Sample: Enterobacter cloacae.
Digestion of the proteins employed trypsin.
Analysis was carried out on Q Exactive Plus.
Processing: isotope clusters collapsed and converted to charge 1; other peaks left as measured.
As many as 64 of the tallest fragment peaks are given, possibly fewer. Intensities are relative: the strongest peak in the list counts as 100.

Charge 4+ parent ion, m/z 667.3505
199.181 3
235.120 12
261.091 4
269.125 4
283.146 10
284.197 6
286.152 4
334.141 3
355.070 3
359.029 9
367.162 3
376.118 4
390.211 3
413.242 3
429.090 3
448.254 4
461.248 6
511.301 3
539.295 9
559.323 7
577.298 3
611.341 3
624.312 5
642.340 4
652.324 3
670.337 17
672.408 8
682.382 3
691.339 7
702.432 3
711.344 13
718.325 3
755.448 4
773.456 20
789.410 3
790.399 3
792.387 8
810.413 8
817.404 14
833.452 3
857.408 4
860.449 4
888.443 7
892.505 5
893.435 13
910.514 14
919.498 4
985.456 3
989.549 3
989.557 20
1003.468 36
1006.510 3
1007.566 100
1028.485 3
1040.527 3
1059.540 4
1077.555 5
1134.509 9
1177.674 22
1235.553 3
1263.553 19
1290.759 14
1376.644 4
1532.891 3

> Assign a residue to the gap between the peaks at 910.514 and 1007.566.
The distance between the peaks is 97.052, which fits the residue mass of proline (P), 97.053.

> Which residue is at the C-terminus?
The residue is arginine (R).

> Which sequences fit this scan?
ERPGVMFADMELIGIPHTIVIGDR
Confidence: 98%

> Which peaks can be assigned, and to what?
PH internal 235.120
ME internal 261.091
b2-NH3 269.125
LIG internal 284.197
b2 286.152
FAD internal 334.141
DME internal 376.118
ELIG internal 413.242
a5 511.301
b5 539.295
y5 559.323
a6 642.340
b6-H2O 652.324
b6 670.337
y6 672.408
y13²⁺ 702.432
y7-H2O 755.448
y7 773.456
a7 789.410
b7 817.404
a8 860.449
b8 888.443
y8-H2O 892.505
y8 910.514
b9-H2O 985.456
y9-H2O 989.549
b9 1003.468
y9 1007.566
b10 1134.509
y11 1177.674
a11 1235.553
b11 1263.553
y12 1290.759
b12 1376.644
y14 1532.891

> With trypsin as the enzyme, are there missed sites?
Zero missed sites.

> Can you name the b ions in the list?
b2, b5, b6, b7, b8, b9, b10, b11 and b12.